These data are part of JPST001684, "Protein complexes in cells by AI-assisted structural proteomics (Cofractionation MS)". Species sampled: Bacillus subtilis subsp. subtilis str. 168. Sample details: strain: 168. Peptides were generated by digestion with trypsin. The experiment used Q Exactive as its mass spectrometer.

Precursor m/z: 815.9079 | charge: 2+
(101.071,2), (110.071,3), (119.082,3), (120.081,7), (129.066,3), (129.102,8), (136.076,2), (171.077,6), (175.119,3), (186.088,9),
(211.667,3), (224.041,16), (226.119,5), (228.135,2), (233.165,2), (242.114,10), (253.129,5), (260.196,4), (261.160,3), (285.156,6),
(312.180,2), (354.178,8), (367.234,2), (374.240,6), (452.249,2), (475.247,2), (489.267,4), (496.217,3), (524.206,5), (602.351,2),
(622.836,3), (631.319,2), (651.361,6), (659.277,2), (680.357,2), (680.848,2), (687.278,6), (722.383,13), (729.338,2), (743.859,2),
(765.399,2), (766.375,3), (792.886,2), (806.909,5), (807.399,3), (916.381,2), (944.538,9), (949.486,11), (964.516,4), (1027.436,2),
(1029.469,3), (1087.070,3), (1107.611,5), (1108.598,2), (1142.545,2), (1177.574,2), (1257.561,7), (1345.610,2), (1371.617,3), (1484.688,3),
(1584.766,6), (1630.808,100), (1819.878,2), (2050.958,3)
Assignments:
y2: 260.20
y3: 374.24
y4: 489.27
y5: 602.35
y9: 944.54
y10: 1107.61
y11++: 622.84
y12++: 680.36
y14++: 766.38
b5: 524.21
b6: 687.28
b9: 916.38
b10: 1029.47
b11: 1142.55
b12: 1257.56
b13: 1371.62
b14: 1484.69
y13-NH3++: 729.34
a2: 129.10
a5: 496.22
a6: 659.28
p-H2O++: 806.91
p-NH3++: 807.40
p: 1630.81
immonium H: 110.07
immonium Y: 136.08
What it could be:
#1 VGDDHYGTAILN[Deamidated]NLK 98%
Modifications: deamidation on N12
Molecular formula: C71H111N19O25
Matched intensity: 54%
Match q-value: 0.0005
Order not fixed by the main ion series: G2-D3, G7-A9